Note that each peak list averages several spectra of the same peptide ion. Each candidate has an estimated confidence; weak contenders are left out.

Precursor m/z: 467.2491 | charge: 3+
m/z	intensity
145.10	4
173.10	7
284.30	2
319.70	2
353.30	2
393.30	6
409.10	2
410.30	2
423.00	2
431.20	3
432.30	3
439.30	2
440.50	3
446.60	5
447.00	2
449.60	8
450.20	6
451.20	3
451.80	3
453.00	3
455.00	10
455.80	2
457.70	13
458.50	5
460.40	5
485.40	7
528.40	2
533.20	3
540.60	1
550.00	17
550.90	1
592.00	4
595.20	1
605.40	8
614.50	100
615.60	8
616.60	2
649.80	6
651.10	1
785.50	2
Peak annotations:
- 145.10: a(2)
- 173.10: b(2)
- 393.30: y(7) 2+
- 431.20: b(4)
- 485.40: y(9) 2+
- 550.00: y(10) 2+
- 605.40: y(11)-H2O 2+
- 614.50: y(11) 2+
- 649.80: y(12) 2+
- 785.50: y(7)
Plausible peptides:
1) TAEEAIFAAHLAR [99%]
Molecular formula: C62H98N18O19
Explained intensity: 59%
Bond coverage: 5 of 12
Protein match: Thiazole synthase (thiG, P30139)
Location: 74-86
Protein's organism: Escherichia coli

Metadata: Sample from Escherichia coli. The experiment used CID for fragmentation. MS2 resolution: low (0.5 m/z tolerance).